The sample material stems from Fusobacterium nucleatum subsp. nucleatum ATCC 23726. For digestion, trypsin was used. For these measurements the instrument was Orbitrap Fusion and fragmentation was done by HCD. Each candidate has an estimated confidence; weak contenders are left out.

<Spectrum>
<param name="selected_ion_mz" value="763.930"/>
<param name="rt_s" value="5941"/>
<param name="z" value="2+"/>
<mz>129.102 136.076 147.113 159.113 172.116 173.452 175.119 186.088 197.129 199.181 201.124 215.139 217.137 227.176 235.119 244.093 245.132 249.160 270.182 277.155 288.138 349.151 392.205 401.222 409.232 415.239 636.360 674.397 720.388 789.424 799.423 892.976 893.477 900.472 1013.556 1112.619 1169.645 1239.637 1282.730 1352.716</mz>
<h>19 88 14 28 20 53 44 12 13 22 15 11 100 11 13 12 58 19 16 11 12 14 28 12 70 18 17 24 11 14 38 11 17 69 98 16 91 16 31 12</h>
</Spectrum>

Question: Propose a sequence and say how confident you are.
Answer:
1. MLIGVLTYNIPHR - 99%

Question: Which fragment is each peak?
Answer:
Imm-Y	136.076
y1	175.119
internal-LT-H2O	197.129
internal-LI-CO	199.181
internal-LT	215.139
a2	217.137
internal-LI	227.176
internal-PH	235.119
b2	245.132
internal-IGV	270.182
y3-NH3	392.205
y3	409.232
b4	415.239
y5	636.360
y6	799.423
y7	900.472
y8	1013.556
y9	1112.619
y10	1169.645
y11	1282.730
Apparently also in the isolation window: SVYQGQYILSTYVDGSLNRK, charge 3, m/z 764.39; its peaks: y1 147.113, y6 674.397, y7 789.424, y11 1239.637, y12 1352.716